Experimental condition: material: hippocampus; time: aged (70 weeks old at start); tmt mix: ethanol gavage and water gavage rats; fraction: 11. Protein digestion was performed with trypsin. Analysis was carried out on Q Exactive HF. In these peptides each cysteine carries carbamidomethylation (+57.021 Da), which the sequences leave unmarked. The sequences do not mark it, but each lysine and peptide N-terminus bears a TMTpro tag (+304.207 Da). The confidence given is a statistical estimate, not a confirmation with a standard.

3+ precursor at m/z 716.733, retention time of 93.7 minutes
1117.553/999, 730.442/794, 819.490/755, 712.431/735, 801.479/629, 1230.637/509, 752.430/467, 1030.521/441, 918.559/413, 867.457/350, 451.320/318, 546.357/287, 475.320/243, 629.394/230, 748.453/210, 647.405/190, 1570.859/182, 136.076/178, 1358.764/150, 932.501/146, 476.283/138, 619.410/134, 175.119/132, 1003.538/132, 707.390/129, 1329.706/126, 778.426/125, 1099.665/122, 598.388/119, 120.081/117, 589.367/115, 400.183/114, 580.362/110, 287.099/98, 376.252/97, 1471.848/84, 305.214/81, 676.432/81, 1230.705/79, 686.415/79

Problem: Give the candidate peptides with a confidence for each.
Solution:
#1 AVATTAVISYDYLTSLR (prob. 0.99)

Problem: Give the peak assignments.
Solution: immonium Y 136.076, y1+ 175.119, intact tag 305.214, b1+ 376.252, b2+ 475.320, y4+ 476.283, b3+ 546.357, y5+ 589.367, a4+ 619.410, b4-H2O+ 629.394, b4+ 647.405, b5-H2O+ 730.442, b5+ 748.453, y6+ 752.430, b6-H2O+ 801.479, b6+ 819.490, y7+ 867.457, b7+ 918.559, y8+ 1030.521, y9+ 1117.553, y10+ 1230.637, y11+ 1329.706

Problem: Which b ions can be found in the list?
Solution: b1, b2, b3, b4, b5, b6 and b7.

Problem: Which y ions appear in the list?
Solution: y1, y4, y5, y6, y7, y8, y9, y10 and y11.

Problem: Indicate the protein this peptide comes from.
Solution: AarF domain-containing protein kinase 1 (Adck1, A0A8I5Y874), residues 42 to 58.